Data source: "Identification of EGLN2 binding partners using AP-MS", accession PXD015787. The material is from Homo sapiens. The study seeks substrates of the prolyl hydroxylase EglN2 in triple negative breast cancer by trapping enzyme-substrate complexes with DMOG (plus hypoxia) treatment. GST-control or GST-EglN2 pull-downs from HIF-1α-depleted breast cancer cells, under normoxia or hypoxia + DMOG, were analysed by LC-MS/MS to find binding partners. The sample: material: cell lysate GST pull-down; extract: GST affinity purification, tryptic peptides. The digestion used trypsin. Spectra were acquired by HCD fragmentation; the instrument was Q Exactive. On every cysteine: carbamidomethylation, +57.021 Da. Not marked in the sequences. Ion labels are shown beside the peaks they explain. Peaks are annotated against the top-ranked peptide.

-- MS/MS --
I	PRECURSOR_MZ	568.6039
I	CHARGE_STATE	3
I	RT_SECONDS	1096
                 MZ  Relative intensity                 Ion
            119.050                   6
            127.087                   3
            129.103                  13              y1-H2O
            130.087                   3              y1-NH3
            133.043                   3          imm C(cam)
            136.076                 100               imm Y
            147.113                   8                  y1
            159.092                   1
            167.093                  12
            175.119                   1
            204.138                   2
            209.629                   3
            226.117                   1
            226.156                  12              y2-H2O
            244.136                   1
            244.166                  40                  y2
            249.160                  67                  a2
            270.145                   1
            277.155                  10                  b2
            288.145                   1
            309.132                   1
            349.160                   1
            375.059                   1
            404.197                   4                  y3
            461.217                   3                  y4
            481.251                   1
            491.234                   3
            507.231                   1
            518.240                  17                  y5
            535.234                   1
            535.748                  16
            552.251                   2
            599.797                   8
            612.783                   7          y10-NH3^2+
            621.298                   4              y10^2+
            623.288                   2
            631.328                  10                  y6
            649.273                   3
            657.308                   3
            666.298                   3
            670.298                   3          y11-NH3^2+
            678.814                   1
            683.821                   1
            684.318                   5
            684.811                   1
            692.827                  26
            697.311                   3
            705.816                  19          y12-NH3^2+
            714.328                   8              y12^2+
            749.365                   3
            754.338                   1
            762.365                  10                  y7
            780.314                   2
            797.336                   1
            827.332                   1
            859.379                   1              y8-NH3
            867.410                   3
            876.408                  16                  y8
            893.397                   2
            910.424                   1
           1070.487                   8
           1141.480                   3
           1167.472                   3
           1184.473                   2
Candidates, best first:
- YIADK(+100.02)HNMLGGCPK: 0.90
Mods: succinylation on K5 | Elemental formula: C73H114N20O23S2 | Calculated monoisotopic mass: 1702.7807 Da | Precursor mass error: +5.4 ppm | Protein: Glutathione S-transferase class-mu 26 kDa isozyme (P08515) | Location: 74-87 | Species: Schistosoma japonicum